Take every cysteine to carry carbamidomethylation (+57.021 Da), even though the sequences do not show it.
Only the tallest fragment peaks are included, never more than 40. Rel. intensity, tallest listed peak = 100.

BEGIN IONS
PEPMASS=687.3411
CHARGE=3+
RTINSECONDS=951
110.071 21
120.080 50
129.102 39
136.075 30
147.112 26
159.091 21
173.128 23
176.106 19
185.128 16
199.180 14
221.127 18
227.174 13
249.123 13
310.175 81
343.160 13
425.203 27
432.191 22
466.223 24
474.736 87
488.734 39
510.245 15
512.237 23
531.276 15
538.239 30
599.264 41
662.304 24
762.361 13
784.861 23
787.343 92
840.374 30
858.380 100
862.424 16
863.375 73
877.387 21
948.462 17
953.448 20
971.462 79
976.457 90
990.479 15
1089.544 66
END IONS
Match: VDWHPNNLLLATSSSDYK
Confidence: 99%
Elemental formula: C92H138N24O30
Monoisotopic mass: 2059.0011 Da
Mass error: +0.2 ppm
Share of listed intensity explained: 73%
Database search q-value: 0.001
Protein match: Actin-related protein 2/3 complex subunit 1 (arcA, O96622)
Residues: 149-166
Measured neutral mass: 2059.001 Da
Order not shown by the fragments: V1-H4, P5-N7, T12-S13
Fragment assignments: [(110.071, "immonium H"), (129.102, "y1-H2O"), (136.075, "immonium Y"), (147.112, "y1"), (159.091, "immonium W"), (185.128, "internal LA"), (199.180, "internal LL-CO"), (227.174, "internal LL"), (310.175, "y2"), (425.203, "y3"), (432.191, "b7++"), (488.734, "b8++"), (510.245, "a4"), (512.237, "y4"), (538.239, "b4"), (599.264, "y5"), (787.343, "y7"), (840.374, "y8-H2O"), (858.380, "y8"), (863.375, "b7"), (948.462, "a8"), (953.448, "y9-H2O"), (971.462, "y9"), (976.457, "b8"), (1089.544, "b9")]

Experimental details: Species in the dataset: Dictyostelium discoideum and Salmonella enterica subsp. enterica serovar Typhimurium str. 14028S. Sample details: fraction: gel slice 7. Proteolysis was carried out with trypsin. MS/MS on Q Exactive, fragmentation by HCD.